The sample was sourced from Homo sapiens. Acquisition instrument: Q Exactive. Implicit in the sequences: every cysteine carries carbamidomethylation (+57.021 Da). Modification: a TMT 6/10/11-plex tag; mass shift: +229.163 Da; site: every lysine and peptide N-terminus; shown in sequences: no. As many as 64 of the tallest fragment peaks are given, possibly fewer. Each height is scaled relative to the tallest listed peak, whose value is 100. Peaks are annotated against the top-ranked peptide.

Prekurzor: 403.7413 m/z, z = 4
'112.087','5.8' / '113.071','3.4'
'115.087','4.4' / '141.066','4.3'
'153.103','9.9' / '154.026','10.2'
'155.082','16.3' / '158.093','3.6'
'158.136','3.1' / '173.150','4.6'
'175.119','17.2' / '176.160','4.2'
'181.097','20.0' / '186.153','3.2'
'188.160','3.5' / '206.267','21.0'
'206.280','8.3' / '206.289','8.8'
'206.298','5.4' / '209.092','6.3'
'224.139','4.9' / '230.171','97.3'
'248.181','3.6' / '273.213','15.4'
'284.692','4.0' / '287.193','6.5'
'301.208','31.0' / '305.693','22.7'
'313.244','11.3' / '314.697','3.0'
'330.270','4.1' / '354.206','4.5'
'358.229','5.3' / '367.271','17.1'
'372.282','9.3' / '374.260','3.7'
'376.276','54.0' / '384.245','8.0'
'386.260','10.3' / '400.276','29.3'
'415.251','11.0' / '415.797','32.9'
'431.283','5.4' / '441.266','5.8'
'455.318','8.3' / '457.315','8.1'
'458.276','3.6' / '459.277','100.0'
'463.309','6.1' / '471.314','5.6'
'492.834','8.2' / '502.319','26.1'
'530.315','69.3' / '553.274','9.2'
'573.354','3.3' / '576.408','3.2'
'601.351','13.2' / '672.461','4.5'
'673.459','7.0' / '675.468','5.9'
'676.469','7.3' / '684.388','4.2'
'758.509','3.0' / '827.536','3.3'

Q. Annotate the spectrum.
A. intact tag at 230.171 | a1 at 273.213 | b1 at 301.208 | y2²⁺ at 367.271 | a2 at 374.260 | y1 at 376.276 | b2-H2O at 384.245 | y3²⁺ at 415.797 | a3 at 431.283 | b3-H2O at 441.266 | PK internal at 455.318 | y4-H3PO4²⁺ at 457.315 | b3 at 459.277 | y5-H3PO4²⁺ at 492.834 | a4 at 502.319 | b4 at 530.315 | a5 at 573.354 | b5 at 601.351 | b6-H3PO4 at 684.388

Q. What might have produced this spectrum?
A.
- ATGAAT(+79.97)PKK (0.99)

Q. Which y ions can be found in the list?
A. y1, y2 and y3.

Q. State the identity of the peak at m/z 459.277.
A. m/z 459.277 is labelled b3, which refers to the first 3 residues (ATG), charge 1+.

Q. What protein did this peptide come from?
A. Histone H1.4 (H1-4, P10412), residues 141 to 149.